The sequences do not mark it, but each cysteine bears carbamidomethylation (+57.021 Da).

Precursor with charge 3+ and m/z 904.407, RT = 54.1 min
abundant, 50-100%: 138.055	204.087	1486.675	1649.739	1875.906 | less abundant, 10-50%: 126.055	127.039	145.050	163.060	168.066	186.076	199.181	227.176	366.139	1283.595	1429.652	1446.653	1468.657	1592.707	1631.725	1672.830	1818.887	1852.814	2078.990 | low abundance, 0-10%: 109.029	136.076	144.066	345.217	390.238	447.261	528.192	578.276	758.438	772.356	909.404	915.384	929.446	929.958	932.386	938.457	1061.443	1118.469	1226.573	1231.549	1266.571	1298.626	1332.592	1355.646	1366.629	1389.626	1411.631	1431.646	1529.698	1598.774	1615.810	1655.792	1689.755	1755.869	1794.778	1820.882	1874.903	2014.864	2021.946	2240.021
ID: IIYPGTLWCGHGN[+1095.3966]K, probable, 90%
Modifications: an N-glycan of composition HexNAc3Hex3 on N13; Molecular formula: C116H179N23O49S; Calculated mass: 2710.1943 Da; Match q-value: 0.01; Source protein: Phospholipase A2 (P00630); Order not shown by the fragments: P4-L7, W8-H11, N13-K14
Fragment assignments:
1226.573  y(11)
1389.626  y(12)
227.176  b(2)
390.238  b(3)
758.438  b(7)
1298.626  b(11)
1355.646  b(12)
199.181  a(2)
138.055  HexNAc fragment oxonium
144.066  HexNAc fragment oxonium
168.066  HexNAc-2H2O oxonium
186.076  HexNAc-H2O oxonium
204.087  HexNAc oxonium
366.139  HexHexNAc oxonium
528.192  Hex2HexNAc oxonium
1615.810  Y0
1818.887  Y1
2021.946  Y2
136.076  imm Y

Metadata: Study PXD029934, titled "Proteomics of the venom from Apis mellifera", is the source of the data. Source organism: Apis mellifera. Crude venom squeezed from glands and reservoirs into water; reduced, alkylated, trypsin-digested, desalted on C18; nano-LC on Acclaim PepMap C18 (123 min gradient) with Q Exactive HF-X, label-free data-dependent acquisition. Peptides were produced with trypsin as the protease. The experiment used Q Exactive HF-X as its mass spectrometer.